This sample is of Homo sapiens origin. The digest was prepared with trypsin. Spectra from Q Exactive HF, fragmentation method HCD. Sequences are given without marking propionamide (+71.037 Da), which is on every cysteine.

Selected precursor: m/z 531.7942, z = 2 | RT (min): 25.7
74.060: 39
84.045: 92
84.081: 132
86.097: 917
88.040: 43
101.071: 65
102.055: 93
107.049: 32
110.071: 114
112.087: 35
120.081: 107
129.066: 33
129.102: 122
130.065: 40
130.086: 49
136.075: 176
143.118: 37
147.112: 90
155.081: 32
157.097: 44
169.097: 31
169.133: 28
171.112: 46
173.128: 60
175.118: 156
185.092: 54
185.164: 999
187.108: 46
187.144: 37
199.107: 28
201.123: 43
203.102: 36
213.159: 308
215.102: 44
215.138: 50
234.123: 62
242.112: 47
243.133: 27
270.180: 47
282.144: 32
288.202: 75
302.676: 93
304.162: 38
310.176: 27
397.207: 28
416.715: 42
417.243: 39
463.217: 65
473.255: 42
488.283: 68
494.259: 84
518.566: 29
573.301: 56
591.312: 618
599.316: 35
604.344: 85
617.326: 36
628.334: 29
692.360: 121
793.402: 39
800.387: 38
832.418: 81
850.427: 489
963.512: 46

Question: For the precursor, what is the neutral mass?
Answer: 1061.574 Da; that is (m/z − 1.00728) times 2.

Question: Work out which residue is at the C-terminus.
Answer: Lysine, K.

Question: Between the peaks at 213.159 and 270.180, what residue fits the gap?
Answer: The separation is 57.021, consistent with glycine (G) at residue mass 57.021.

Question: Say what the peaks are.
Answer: a2 185.164 | imm(L/I) 86.097 | y5 591.312 | y8 850.427 | b2 213.159 | imm(Y) 136.075 | imm(K-NH3) 84.081 | y1-H2O 129.102 | y6 692.360 | y1 147.112 | y4 494.259 | y8-H2O 832.418 | y5-H2O 573.301 | internal PS 185.092 | y1-NH3 130.086 | b3 270.180 | y9 963.512 | internal LG 171.112 | internal PS-CO 157.097 | y9-H2O^2 473.255 | y8-H2O^2 416.715 | imm(T) 74.060 | y7 793.402 | internal LG-CO 143.118 | internal TT 203.102 | internal PPS 282.144 | y3 397.207 | internal TP 199.107 | y2 310.176

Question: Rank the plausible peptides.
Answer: {"VLGTTPPSYK": "very high, 99%"}